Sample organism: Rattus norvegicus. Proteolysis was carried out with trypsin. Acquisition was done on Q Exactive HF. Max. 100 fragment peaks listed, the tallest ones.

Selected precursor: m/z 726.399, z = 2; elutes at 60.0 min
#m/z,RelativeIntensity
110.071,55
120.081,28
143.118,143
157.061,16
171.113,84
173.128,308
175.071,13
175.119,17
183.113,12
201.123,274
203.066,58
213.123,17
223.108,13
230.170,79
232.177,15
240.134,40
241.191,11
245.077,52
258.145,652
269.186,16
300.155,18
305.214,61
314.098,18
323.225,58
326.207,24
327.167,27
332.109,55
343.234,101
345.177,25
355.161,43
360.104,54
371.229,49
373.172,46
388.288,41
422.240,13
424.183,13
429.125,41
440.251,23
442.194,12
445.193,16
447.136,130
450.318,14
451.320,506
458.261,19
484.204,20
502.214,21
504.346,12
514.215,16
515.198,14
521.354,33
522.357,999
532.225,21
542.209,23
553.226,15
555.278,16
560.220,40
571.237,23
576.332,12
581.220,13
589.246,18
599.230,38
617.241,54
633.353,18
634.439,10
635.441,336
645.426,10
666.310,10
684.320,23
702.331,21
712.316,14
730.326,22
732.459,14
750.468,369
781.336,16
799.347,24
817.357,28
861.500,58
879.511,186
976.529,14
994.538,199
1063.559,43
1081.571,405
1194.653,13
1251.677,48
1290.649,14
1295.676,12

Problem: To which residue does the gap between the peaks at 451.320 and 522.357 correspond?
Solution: With a residue mass of 71.037, alanine (A) matches the gap of 71.037.

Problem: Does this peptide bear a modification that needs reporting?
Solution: Yes, the peptide has a TMTpro tag on K11.

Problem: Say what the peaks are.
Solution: 451.320 y1; 522.357 y2; 635.441 y3; 750.468 y4; 879.511 y5; 994.538 y6; 1081.571 y7; 1194.653 y8; 1251.677 y9; 201.123 b2; 258.145 b3; 371.229 b4; 458.261 b5; 702.331 b7; 817.357 b8; 504.346 y2-H2O; 732.459 y4-H2O; 861.500 y5-H2O; 976.529 y6-H2O; 1063.559 y7-H2O; 183.113 b2-H2O; 240.134 b3-H2O; 555.278 b6-H2O; 684.320 b7-H2O; 799.347 b8-H2O; 173.128 a2; 343.234 a4; 143.118 int. LG-CO; 171.113 int. LG; 175.071 int. SD-CO; 203.066 int. SD; 245.077 int. DE; 300.155 int. DIA; 314.098 int. SDE-H2O; 332.109 int. SDE; 360.104 int. DED; 373.172 int. GLSD; 445.193 int. LSDE; 447.136 int. SDED; 305.214 intact tag

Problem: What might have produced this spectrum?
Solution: SLGLSDEDIAK(tmtpro) - 0.99

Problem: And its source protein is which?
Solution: Leucine--tRNA ligase, cytoplasmic (Lars1, Q5PPJ6), residues 165 to 175; number of other genes with the same peptide: 1.